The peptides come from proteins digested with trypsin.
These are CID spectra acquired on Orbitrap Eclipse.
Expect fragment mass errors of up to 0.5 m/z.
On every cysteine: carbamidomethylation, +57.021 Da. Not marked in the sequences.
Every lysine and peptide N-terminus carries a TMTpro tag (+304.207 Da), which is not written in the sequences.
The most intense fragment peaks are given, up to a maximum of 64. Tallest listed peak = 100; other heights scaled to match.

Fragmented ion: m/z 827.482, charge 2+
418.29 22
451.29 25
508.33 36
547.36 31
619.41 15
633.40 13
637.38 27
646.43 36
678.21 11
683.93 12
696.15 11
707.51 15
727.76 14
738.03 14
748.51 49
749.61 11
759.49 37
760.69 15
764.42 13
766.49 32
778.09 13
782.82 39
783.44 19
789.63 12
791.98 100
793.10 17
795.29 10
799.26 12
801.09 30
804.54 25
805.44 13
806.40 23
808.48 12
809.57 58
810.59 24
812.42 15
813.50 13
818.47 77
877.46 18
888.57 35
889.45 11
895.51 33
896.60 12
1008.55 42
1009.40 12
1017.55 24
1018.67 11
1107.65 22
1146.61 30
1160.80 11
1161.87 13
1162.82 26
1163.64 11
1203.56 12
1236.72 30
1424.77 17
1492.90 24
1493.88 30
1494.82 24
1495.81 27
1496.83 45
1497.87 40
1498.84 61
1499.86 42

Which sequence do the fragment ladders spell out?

At charge 2+, a precursor m/z of 827.482 gives a neutral mass of 1652.949 Da.

From the C-terminus, the y series, with water plus one proton (19.018) as its origin:
y1 451.29: +432.27 = K(+304.21)
y2 508.33: +57.04 = G
y3 637.38: +129.05 = E
y4 766.49: +129.11 = E
y5 895.51: +129.02 = E
y6 1008.55: +113.04 = L/I
y7 1107.65: +99.10 = V
y8 1236.72: +129.07 = E
From: last y ion; to: whole peptide (MH+); difference: 417.24 = L/I with the terminal +304.21

Here is the b series, read from the N-terminus and starting from a proton (1.007):
b1 418.29: +417.28 = L/I with the terminal +304.21
b2 547.36: +129.07 = E
b3 646.43: +99.07 = V
b4 759.49: +113.06 = L/I
b5 888.57: +129.08 = E
b6 1017.55: +128.98 = E
b7 1146.61: +129.06 = E
b8 1203.56: +56.95 = G
Interval from the last b ion to the full peptide (MH+ less H2O): 432.39 = K(+304.21)

We match the spectrum to LEVIEEEGK, calculated mass 1652.948 Da. Telling L from I takes more than these masses.

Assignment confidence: 0.99
Labelled peaks: y1 (451.29) | y2 (508.33) | y3 (637.38) | y4 (766.49) | y5 (895.51) | y6 (1008.55) | y7 (1107.65) | y8 (1236.72) | b1 (418.29) | b2 (547.36) | b3 (646.43) | b4 (759.49) | b5 (888.57) | b6 (1017.55) | b7 (1146.61) | b8 (1203.56) | y3-H2O (619.41) | y5-H2O (877.46) | precursor-H2O^2 (818.47) | b4 13C (760.69) | b5 13C (889.45) | y5 13C (896.60) | y6 13C (1009.40) | b6 13C (1018.67)